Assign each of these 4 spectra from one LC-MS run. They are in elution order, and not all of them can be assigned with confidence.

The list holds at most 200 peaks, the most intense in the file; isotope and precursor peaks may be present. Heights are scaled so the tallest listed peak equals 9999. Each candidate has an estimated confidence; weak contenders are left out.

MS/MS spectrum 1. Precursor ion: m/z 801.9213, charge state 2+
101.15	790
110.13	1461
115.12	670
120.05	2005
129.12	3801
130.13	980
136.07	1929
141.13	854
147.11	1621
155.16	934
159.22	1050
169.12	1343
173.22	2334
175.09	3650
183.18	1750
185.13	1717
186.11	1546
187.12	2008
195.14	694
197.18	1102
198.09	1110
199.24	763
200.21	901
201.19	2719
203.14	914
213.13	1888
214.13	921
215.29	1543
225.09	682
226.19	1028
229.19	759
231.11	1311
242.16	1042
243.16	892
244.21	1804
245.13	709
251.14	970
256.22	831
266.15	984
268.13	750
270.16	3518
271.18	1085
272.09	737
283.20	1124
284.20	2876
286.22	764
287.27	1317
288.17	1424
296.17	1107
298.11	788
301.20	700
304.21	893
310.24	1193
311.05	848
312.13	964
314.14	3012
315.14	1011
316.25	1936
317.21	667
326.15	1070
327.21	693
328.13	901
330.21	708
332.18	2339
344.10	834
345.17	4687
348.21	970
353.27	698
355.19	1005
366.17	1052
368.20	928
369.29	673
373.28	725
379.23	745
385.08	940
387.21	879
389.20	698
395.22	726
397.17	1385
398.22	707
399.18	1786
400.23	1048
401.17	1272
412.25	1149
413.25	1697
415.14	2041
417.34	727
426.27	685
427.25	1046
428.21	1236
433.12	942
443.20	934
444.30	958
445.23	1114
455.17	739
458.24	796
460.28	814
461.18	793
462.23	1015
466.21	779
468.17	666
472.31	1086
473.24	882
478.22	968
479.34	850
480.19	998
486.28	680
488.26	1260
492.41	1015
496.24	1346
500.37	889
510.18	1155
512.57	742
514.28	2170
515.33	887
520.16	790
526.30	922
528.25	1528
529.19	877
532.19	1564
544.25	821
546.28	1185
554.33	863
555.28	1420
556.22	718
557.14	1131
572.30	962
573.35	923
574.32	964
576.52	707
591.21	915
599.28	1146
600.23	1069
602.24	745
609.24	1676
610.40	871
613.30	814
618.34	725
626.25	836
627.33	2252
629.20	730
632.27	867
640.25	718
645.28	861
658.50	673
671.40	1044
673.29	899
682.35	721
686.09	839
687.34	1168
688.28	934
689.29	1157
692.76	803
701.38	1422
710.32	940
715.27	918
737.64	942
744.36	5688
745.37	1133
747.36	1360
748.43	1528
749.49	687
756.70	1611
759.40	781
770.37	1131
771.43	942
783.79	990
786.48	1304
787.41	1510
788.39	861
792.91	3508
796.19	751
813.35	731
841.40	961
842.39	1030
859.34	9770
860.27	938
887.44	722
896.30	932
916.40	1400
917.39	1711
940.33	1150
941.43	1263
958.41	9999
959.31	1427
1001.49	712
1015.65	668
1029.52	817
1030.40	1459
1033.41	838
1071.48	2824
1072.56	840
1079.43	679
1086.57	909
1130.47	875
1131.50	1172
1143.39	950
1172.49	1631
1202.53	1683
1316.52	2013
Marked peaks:
mz,ion
175.09,y1
288.17,y2
345.17,y3
460.28,y4
574.32,y5
687.34,y6
744.36,y7
859.34,y8
958.41,y9
1071.48,y10
1172.49,y11
532.19,b5
645.28,b6
916.40,b9
1029.52,b10
270.16,y2-H2O
328.13,y3-NH3
443.20,y4-NH3
941.43,y9-NH3
284.20,b3-H2O
413.25,b4-H2O
514.28,b5-H2O
627.33,b6-H2O
1001.49,a10
841.40,b8-H2O or y8-H2O
842.39,b8-NH3 or y8-NH3
792.91,parent-H2O^2
515.33,b5-H2O isotope
745.37,y7 isotope
860.27,y8 isotope
959.31,y9 isotope
1072.56,y10 isotope
Interpretation: VTTETIVN(deam)GINDGLR 0.98

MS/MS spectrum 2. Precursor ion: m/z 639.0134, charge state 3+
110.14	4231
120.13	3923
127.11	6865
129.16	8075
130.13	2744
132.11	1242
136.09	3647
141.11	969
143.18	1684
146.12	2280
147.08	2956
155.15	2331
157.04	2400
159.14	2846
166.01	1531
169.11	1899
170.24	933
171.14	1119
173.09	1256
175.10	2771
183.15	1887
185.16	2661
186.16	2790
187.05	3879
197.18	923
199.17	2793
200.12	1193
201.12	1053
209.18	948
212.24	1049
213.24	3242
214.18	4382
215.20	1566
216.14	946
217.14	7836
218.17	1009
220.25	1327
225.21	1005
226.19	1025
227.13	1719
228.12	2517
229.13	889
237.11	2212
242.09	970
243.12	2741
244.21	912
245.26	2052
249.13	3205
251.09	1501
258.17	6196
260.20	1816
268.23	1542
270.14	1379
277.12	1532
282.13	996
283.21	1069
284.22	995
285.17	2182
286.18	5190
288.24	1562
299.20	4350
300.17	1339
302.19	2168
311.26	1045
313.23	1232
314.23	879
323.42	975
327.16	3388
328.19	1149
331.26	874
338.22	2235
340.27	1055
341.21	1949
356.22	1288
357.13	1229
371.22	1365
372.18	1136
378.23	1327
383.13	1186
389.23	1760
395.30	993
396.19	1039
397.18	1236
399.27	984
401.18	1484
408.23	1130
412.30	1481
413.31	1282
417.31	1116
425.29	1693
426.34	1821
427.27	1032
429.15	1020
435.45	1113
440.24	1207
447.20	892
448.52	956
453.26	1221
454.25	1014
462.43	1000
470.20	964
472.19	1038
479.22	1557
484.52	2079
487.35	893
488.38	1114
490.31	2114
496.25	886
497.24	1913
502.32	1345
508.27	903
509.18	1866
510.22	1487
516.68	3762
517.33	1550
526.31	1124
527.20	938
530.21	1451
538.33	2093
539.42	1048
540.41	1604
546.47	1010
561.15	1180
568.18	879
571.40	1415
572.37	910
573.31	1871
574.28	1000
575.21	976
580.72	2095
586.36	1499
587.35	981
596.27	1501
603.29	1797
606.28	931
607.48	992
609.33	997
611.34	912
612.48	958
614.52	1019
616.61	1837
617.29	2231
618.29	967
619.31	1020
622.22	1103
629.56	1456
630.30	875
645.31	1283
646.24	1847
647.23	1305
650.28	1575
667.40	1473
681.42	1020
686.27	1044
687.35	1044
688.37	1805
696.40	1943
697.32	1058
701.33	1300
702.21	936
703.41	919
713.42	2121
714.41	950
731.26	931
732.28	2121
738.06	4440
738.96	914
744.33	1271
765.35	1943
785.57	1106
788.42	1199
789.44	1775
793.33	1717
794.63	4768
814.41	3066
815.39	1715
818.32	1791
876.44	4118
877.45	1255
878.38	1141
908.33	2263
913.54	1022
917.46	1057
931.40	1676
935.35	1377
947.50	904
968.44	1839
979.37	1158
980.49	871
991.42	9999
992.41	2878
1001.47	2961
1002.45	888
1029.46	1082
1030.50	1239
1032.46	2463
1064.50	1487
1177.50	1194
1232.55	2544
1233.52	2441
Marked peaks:
mz,ion
147.08,y1
378.23,y4
509.18,y5
646.24,y6
793.33,y7
979.37,y9
1232.55,y12
738.06,y15^2
794.63,y16^2
157.04,b2
214.18,b3
327.16,b4
440.24,b5
497.24,b6
129.16,a2 or y1-H2O
110.14,H immonium
120.13,F immonium
980.49,y9 isotope
1233.52,y12 isotope
Interpretation: VGGLLGGKPGVSVFHMGSSK at M+1 0.99

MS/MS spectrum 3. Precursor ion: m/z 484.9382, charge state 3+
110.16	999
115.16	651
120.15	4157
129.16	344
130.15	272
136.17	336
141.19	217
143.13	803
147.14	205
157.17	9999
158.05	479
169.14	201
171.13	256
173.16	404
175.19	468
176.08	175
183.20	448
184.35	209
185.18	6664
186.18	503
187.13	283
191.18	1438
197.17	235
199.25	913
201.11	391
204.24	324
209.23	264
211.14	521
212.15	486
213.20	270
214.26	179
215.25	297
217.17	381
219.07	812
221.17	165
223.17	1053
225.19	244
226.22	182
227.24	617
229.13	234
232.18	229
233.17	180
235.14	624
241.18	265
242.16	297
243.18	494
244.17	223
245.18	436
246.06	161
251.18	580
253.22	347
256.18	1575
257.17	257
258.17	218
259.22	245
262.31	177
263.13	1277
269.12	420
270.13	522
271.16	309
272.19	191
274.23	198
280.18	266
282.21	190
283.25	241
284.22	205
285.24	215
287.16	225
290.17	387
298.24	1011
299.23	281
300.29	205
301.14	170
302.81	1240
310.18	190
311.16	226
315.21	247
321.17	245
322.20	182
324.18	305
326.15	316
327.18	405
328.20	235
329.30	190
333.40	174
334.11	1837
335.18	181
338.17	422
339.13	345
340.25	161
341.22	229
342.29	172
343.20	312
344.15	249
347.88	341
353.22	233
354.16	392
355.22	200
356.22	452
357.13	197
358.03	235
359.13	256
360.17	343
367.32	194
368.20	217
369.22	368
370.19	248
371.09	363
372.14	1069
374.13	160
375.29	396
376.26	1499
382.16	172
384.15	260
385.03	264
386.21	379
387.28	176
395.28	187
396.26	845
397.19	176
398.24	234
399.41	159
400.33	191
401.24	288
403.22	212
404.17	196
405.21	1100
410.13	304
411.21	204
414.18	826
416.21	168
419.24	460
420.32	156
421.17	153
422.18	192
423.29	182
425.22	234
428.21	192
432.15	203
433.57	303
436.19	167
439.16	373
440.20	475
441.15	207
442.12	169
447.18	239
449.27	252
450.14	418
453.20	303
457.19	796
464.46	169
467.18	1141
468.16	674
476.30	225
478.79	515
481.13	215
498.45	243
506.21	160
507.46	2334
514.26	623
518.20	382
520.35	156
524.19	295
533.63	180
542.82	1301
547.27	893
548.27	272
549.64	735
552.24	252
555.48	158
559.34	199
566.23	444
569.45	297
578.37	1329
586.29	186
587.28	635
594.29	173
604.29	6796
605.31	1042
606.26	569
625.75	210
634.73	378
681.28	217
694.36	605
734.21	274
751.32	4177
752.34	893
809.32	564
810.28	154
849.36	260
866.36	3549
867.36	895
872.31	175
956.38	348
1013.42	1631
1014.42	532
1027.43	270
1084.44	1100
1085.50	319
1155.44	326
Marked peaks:
mz,ion
360.17,y2
604.29,y4
302.81,y4^2
751.32,y5
376.26,y5^2
866.36,y6
1013.42,y7
507.46,y7^2
1084.44,y8
542.82,y8^2
1155.44,y9
578.37,y9^2
298.24,b3
369.22,b4
440.20,b5
547.27,b10^2
157.17,a2
270.13,a3
185.18,b2 or b4^2
120.15,F immonium
605.31,y4 isotope
752.34,y5 isotope
867.36,y6 isotope
1014.42,y7 isotope
1085.50,y8 isotope
Interpretation: ALLAAFDFPFRK(cam) 0.75

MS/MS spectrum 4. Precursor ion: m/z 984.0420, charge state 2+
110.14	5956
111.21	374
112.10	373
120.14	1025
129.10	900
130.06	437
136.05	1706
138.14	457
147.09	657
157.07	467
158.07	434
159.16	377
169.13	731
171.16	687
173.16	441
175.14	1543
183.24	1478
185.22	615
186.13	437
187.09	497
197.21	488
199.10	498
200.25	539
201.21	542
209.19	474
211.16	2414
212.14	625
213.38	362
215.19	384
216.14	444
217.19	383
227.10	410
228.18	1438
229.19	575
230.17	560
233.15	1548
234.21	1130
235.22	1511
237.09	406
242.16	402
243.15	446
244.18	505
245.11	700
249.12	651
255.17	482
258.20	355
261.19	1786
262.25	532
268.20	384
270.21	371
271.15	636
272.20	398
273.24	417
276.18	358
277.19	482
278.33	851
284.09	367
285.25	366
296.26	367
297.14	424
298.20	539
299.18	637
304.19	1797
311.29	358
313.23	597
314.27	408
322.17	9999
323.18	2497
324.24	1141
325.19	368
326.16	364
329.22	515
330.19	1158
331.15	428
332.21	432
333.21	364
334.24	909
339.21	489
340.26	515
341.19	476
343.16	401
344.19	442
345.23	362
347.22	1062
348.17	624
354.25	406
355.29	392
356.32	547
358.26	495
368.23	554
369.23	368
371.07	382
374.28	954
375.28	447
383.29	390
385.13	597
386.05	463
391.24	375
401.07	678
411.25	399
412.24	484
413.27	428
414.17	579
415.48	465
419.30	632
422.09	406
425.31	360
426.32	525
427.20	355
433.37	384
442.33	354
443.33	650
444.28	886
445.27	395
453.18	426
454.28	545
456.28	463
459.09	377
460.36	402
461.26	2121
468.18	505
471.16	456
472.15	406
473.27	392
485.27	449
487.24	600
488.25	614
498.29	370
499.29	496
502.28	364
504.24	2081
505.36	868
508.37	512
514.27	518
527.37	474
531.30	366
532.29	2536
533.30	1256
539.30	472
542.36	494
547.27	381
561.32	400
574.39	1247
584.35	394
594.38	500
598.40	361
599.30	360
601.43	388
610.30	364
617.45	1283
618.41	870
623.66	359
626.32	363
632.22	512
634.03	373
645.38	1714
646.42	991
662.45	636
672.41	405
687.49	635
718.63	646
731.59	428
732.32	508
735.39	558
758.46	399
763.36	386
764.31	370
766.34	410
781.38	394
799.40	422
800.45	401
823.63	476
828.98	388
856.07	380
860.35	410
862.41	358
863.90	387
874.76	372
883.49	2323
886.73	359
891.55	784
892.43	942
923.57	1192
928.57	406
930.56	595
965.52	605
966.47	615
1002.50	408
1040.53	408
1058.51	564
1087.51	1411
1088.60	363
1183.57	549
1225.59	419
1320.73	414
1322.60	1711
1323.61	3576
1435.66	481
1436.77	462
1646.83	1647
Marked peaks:
mz,ion
175.14,y1
735.39,y5
965.52,y7
1225.59,y9
1322.60,y10
1435.66,y11
892.43,y14^2
322.17,b3
419.30,b4
532.29,b5
645.38,b6
1002.50,b9
304.19,b3-H2O
514.27,b5-H2O
1646.83,b14-H2O
391.24,a4
617.45,a6
504.24,y3-NH3 or a5
110.14,H immonium
120.14,F immonium
1436.77,y11 isotope
Interpretation: LAHPIIPFITETIW(diox)QR 0.85

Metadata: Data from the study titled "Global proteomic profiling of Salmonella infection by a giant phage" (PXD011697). The sample comes from Salmonella phage SPN3US. The sample: material: cells; medium: M9CA medium with glucose. Protein digestion was performed with trypsin. Measurements were performed with Orbitrap Fusion Lumos as the instrument. Fragments were measured at unit resolution, so match them within 0.5 m/z.